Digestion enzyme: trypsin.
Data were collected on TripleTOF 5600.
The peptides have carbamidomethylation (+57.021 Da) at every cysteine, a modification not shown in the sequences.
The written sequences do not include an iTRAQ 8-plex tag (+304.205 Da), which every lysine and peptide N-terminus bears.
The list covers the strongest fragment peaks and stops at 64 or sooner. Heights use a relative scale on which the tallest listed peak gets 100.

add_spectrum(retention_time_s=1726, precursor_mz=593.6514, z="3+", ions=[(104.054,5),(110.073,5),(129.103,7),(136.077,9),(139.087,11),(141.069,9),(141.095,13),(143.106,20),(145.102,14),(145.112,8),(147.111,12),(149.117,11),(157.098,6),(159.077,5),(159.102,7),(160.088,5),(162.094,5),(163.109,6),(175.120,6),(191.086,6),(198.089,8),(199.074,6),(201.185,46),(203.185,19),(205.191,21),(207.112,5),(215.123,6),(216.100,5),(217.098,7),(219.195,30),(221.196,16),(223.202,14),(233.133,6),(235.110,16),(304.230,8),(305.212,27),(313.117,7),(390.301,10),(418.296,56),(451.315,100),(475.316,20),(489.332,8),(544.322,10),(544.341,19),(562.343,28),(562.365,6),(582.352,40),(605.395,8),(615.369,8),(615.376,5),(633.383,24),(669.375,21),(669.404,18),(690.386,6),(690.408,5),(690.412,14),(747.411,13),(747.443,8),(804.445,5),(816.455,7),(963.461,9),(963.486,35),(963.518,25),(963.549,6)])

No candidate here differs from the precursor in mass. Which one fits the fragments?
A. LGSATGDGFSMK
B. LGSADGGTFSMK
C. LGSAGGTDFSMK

C fits best. The b and y ion matches total 9 for A, 9 for B and 11 for C.

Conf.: 99%
Peak annotations:
ion	m/z
y1	451.315
b1	418.296
y2	582.352
b3	562.343
cleaved tag	305.212
b8	963.518
b4	633.383
b2	475.316
b3-H2O	544.341
y3	669.404
a1	390.301
b6	747.443
y4	816.455
Imm-M	104.054
b5	690.408
b4-H2O	615.376